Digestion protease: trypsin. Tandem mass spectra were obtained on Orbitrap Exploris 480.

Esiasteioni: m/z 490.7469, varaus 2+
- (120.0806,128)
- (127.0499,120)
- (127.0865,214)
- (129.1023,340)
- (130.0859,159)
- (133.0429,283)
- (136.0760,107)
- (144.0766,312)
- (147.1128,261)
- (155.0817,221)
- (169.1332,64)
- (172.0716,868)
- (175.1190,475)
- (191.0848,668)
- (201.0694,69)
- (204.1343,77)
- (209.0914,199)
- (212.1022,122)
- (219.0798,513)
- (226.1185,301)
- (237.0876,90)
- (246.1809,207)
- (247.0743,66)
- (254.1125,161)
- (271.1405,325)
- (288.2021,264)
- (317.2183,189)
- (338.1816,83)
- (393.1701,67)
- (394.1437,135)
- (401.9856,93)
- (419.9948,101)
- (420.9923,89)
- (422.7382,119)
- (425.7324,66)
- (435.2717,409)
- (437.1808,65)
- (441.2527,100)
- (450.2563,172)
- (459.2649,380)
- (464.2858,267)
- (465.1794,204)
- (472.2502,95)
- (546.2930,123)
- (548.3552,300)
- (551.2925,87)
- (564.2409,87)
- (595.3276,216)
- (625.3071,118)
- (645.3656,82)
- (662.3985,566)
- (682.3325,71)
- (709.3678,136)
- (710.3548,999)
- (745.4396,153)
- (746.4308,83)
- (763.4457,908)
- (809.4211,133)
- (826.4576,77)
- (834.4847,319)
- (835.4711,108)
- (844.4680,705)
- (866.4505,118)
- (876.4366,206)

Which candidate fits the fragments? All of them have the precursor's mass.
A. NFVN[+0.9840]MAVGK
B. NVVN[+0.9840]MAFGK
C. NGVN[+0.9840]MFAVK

NGVN[+0.9840]MFAVK, option C. The matched b and y ions number 3 for A, 3 for B and 10 for C.

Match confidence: 0.99
Identified fragments: 147.1128 [y1+ +K], 246.1809 [y2+ +V], 317.2183 [y3+ +A], 464.2858 [y4+ +F], 595.3276 [y5+ +M], 710.3548 [y6+ +N[+0.9840]], 809.4211 [y7+ +V], 866.4505 [y8+ +G], 172.0716 [b2+ +NG], 271.1405 [b3+ +V], 129.1023 [y1-H2O+], 130.0859 [y1-NH3+], 254.1125 [b3-NH3+], 144.0766 [a2+], 394.1437 [int. N[+0.9840]MF], 465.1794 [int. N[+0.9840]MFA], 120.0806 [imm. F]